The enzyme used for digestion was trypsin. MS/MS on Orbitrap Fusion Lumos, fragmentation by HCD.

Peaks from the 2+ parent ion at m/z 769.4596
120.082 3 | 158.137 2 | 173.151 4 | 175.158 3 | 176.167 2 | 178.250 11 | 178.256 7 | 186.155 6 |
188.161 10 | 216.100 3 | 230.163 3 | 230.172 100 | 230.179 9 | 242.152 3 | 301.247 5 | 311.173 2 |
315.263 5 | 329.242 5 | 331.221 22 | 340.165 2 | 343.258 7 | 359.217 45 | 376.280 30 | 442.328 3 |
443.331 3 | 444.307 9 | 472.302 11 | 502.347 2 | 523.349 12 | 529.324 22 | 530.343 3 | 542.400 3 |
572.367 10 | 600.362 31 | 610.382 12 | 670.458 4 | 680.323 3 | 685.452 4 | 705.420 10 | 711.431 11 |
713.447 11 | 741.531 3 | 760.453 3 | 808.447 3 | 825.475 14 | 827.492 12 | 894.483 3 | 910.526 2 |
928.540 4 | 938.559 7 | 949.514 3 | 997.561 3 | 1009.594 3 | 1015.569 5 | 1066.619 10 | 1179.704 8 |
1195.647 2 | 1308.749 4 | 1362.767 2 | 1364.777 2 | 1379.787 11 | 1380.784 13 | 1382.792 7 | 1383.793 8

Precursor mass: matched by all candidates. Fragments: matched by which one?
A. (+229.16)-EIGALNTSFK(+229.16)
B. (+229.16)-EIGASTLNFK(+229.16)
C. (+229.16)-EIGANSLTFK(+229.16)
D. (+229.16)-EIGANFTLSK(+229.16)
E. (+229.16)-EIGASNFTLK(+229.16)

Option A.

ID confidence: 99%
Annotation: 120.082 immonium F, 216.100 internal NT, 230.172 tag ion, 242.152 internal IGA, 331.221 a1, 359.217 b1, 376.280 y1, 444.307 a2, 472.302 b2, 523.349 y2, 529.324 b3, 572.367 a4, 600.362 b4, 610.382 y3, 685.452 a5, 711.431 y4, 713.447 b5, 760.453 parent-H2O++, 808.447 y5-NH3, 825.475 y5, 827.492 b6, 910.526 b7-H2O, 928.540 b7, 938.559 y6, 997.561 b8-H2O, 1009.594 y7, 1015.569 b8, 1066.619 y8, 1179.704 y9